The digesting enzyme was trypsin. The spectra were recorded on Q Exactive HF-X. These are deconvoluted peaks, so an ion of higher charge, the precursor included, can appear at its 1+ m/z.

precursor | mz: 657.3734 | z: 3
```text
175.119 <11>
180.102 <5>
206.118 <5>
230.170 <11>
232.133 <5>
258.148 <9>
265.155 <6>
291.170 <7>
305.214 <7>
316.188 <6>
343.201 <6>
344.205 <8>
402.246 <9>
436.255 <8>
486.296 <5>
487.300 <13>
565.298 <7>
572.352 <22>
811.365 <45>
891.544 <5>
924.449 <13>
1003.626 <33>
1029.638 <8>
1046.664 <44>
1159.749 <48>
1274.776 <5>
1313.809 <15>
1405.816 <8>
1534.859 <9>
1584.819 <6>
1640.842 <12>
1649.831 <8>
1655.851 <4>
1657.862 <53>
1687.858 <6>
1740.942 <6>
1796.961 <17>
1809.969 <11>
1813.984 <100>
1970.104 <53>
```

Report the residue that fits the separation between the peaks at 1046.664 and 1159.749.
Gap of 113.085 observed, consistent with residue mass 113.084 for leucine or isoleucine (L/I).

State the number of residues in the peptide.
Length: 11 residues.

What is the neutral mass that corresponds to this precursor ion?
Evaluating 3 × (m/z − 1.00728) gives 1969.098 Da.

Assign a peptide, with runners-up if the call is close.
[+304.2071]-MEMDIPTQIK[+304.2071]R
Certainty: 99%

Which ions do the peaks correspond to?
175.119 is y1, 305.214 is cleaved tag, 436.255 is b1, 565.298 is b2, 811.365 is b4, 924.449 is b5, 1029.638 is y6-NH3, 1046.664 is y6, 1159.749 is y7, 1274.776 is y8, 1405.816 is y9, 1534.859 is y10, 1970.104 is p

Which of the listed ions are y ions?
y1, y6, y7, y8, y9 and y10.